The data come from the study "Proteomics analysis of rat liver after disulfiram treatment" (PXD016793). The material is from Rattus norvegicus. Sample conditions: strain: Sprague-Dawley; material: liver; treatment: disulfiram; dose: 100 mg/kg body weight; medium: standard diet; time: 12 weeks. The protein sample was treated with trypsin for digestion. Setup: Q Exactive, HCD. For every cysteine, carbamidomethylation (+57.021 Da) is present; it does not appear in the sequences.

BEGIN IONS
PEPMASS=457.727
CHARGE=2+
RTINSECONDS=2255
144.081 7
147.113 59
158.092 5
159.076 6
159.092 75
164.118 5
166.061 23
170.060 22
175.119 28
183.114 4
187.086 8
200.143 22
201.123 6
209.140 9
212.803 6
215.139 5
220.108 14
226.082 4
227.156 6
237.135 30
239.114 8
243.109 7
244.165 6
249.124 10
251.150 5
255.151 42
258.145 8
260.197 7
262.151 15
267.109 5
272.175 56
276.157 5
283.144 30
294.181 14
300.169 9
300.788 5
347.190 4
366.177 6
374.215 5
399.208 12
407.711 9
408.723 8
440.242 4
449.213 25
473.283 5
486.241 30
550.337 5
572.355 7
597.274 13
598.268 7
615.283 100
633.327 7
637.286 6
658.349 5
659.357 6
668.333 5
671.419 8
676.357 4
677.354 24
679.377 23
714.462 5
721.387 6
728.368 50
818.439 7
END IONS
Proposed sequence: WLESHSR
Estimated confidence: high, 99%
Runners-up: none
PTMs: none; Calculated mass: 913.4406 Da; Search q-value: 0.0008; Source protein: 3-hydroxyanthranilate 3,4-dioxygenase (Haao, P46953); Organism: Rattus norvegicus; Precursor neutral mass: 913.439 Da
Fragment ions: [(615.283, "y5+"), (159.092, "immonium W"), (272.175, "a2+"), (728.368, "y6+"), (486.241, "y4+"), (175.119, "y1+"), (449.213, "precursor-NH3++"), (262.151, "y2+"), (597.274, "y5-H2O+"), (399.208, "y3+"), (300.169, "b2+"), (158.092, "y1-NH3+")]